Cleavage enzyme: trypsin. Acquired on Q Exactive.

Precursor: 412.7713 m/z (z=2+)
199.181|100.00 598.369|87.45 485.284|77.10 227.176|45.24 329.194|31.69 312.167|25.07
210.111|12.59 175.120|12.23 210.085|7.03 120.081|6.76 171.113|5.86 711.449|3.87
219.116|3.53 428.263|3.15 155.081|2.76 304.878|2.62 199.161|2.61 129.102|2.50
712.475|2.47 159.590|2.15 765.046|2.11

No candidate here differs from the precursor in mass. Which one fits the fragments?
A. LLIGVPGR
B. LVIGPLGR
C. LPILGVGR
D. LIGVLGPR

Option A, LLIGVPGR.

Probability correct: 0.99
Fragment matches: [(199.18, "a2"), (598.37, "y6"), (485.28, "y5"), (227.18, "b2"), (329.19, "y3"), (312.17, "y3-NH3"), (175.12, "y1"), (171.11, "int IG"), (711.45, "y7"), (428.26, "y4"), (155.08, "int PG")]